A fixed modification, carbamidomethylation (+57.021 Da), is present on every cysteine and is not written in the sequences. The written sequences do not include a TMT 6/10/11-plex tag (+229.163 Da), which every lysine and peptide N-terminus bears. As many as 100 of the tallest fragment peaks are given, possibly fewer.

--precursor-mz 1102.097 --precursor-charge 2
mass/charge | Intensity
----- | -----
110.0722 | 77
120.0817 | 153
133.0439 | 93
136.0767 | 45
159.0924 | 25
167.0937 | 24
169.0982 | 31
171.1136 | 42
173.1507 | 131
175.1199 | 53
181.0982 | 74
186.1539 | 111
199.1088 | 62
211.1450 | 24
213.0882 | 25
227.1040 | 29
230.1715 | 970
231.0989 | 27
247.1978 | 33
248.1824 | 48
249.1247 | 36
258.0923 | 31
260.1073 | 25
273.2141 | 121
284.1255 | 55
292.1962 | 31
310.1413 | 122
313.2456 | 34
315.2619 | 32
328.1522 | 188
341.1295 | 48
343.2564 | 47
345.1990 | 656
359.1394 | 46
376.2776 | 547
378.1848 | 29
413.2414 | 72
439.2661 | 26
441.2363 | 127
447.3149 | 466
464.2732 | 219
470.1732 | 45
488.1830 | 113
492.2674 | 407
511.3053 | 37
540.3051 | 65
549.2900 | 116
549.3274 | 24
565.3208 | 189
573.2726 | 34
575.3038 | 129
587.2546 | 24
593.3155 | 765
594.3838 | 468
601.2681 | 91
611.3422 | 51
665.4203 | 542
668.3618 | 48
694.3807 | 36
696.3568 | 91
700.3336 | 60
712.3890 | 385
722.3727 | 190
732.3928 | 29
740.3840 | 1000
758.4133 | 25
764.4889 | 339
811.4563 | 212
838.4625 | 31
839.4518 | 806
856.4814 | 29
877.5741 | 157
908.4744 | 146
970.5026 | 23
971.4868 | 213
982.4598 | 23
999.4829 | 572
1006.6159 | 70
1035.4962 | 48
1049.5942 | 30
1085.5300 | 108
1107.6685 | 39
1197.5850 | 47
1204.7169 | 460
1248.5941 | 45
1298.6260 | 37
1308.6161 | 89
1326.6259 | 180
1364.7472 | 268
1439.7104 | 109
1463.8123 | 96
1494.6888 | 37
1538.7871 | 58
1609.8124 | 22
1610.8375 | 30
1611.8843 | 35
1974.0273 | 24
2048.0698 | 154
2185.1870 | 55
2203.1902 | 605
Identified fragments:
376.2776 → y1+ +K
447.3149 → y2+ +A
594.3838 → y3+ +F
665.4203 → y4+ +A
764.4889 → y5+ +V
877.5741 → y6+ +I
1006.6159 → y7+ +E
1107.6685 → y8+ +T
1204.7169 → y9+ +P
1364.7472 → y10+ +C
1463.8123 → y11+ +V
345.1990 → b1+ +D
492.2674 → b2+ +F
593.3155 → b3+ +T
740.3840 → b4+ +F
839.4518 → b5+ +V
999.4829 → b6+ +C
1197.5850 → b8+ +PT
1326.6259 → b9+ +E
1439.7104 → b10+ +I
1538.7871 → b11+ +V
1609.8124 → b12+ +A
575.3038 → b3-H2O+
722.3727 → b4-H2O+
1308.6161 → b9-H2O+
464.2732 → a2+
565.3208 → a3+
712.3890 → a4+
811.4563 → a5+
971.4868 → a6+
1298.6260 → a9+
2203.1902 → precursor+
171.1136 → int. VA
181.0982 → int. PT-H2O
199.1088 → int. PT
213.0882 → int. TE-H2O
231.0989 → int. TE
249.1247 → int. FT
258.0923 → int. CP
260.1073 → int. VC
310.1413 → int. PTE-H2O
328.1522 → int. PTE
341.1295 → int. CPT-H2O
359.1394 → int. CPT
413.2414 → int. EIVA
441.2363 → int. PTEI
488.1830 → int. CPTE
540.3051 → int. PTEIV
611.3422 → int. PTEIVA
120.0817 → immonium F
133.0439 → immonium C(cam)
230.1715 → intact tag
First choice: DFTFVCPTEIVAFAK
Confidence: high
Close rivals: none
Mods: only the fixed ones | Theoretical neutral mass: 2202.1801 Da | Share of listed intensity explained: 84% | Bonds covered: 14 of 14 | Protein: Alkyl hydroperoxide reductase C (H16_A1460, Q0KBM6) | Residues whose order the peaks leave open: none

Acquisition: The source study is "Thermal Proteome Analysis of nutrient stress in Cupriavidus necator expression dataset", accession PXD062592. The sample was obtained from Cupriavidus necator H16. Recorded for this sample: strain: H16; material: cells. enzyme=trypsin. Which instrument? Q Exactive. Fragment m/z values are singly charged equivalents where a charge could be assigned, and as recorded otherwise.